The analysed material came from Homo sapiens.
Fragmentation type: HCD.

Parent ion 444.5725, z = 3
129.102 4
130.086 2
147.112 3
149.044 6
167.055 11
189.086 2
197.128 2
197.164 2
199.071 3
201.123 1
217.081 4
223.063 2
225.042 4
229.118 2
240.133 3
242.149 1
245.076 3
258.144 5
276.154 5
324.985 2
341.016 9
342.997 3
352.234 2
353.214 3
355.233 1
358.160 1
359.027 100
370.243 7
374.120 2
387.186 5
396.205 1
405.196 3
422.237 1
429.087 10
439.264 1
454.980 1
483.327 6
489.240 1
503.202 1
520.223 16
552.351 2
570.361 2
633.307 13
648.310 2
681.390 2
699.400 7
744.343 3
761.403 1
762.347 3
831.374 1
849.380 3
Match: KQLLSELDEEK [99%]
Modified residues: none
Formula: C57H98N14O22
Error: -1.8 ppm
Explained intensity: 37%
Taxon: Homo sapiens
Neutral mass: 1330.696 Da
Order not shown by the fragments: K1-L3
Explained peaks: y(1)-H2O 129.102, y(1)-NH3 130.086, y(1) 147.112, b(2)-NH3 240.133, y(2)-H2O 258.144, y(2) 276.154, b(3)-H2O 352.234, b(3)-NH3 353.214, int QLL 355.233, int ELD 358.160, b(3) 370.243, int DEE 374.120, y(3)-H2O 387.186, y(3) 405.196, b(4) 483.327, y(4) 520.223, b(5)-H2O 552.351, b(5) 570.361, y(5) 633.307, b(6)-H2O 681.390, b(6) 699.400, y(6)-H2O 744.343, y(6) 762.347, y(7)-H2O 831.374, y(7) 849.380